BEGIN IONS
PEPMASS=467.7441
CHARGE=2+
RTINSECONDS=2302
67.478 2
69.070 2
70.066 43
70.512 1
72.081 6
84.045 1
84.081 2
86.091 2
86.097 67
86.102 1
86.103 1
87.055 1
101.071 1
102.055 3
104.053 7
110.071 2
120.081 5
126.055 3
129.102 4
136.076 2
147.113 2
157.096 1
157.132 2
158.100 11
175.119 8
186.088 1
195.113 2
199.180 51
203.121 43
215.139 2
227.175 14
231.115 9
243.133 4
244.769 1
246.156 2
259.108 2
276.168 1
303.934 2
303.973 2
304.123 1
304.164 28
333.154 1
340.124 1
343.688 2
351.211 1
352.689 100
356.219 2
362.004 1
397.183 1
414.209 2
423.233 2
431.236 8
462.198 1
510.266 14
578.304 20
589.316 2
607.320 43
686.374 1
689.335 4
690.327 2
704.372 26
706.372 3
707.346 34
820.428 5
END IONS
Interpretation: MVPPSFTR (very strong, 99%)
Chemical formula: C42H67N11O11S
Precursor error: -0.6 ppm
Matched intensity: 54%
Cleavages seen: 6 of 7
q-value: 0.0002
Taxon: Mus musculus
Observed mass: 933.474 Da
Fragment assignments: 352.689 (y(6)++), 70.066 (imm. P), 203.121 (a(2)), 607.320 (y(5)), 304.164 (y(5)++), 704.372 (y(6)), 510.266 (y(4)), 231.115 (b(2)), 175.119 (y(1)), 104.053 (imm. M), 72.081 (imm. V), 120.081 (imm. F), 343.688 (y(6)-H2O++), 423.233 (y(3)), 195.113 (int(PP)), 276.168 (y(2))
Probably co-isolated: IIEFGQAR [z=2] - 227.175 (b(2)), 246.156 (y(2)), 356.219 (b(3)), 431.236 (y(4)), 578.304 (y(5)), 707.346 (y(6)), 820.428 (y(7))

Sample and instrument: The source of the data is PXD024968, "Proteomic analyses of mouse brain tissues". The biological material was derived from Mus musculus. The study examines brain proteome changes in a creatine transporter (Slc6a8) knockout mouse model of creatine transporter deficiency and the effect of intranasal dodecyl creatine ester treatment. Label-free proteomics was done on cortex, hippocampus, cerebellum, brain stem and muscle from wild-type, vehicle-treated knockout and treated knockout mice (8 per group). This run set holds vehicle-treated knockout and wild-type mice. Protease: trypsin. Instrument: Q Exactive HF; fragmentation: HCD.